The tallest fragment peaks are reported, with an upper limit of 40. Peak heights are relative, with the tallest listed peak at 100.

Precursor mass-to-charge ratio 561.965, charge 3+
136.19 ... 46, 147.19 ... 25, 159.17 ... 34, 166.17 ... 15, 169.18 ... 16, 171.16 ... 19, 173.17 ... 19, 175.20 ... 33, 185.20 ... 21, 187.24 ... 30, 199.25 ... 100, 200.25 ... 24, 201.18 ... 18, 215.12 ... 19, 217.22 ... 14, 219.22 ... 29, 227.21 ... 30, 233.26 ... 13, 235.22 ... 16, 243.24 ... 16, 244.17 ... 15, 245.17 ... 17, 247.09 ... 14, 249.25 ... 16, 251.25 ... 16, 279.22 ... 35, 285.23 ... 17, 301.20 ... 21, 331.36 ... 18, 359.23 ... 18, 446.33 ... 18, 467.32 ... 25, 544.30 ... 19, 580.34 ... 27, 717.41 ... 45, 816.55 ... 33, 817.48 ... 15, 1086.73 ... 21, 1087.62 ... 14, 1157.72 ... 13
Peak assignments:
y1+ 175.20
y3+ 467.32
y4+ 580.34
y5+ 717.41
y5++ 359.23
y6+ 816.55
y9+ 1086.73
y10+ 1157.72
b2+ 227.21
a2+ 199.25
imm Y 136.19
y6+ isotope 817.48
y9+ isotope 1087.62
Interpretation: LLGDQAGNVVHLYER
Confidence: 99%
Calculated monoisotopic mass: 1682.8740 Da
Share of listed intensity explained: 44%
Backbone bonds with an ion: 8 of 14
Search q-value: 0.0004
Neutral mass: 1682.873 Da
Cleavage: one end was not made by the enzyme
Order not shown by the fragments: G3-Q5, G7-V9, Y13-E14

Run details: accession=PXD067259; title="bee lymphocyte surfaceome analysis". The analysed material came from Apis mellifera. The sample: material: hemocytes; extract: cell-surface tryptic shaving peptides. Proteolysis: trypsin. Fragmentation by HCD; spectra measured on Orbitrap Exploris 240. Fragment masses are of low resolution, good to about 0.5 m/z.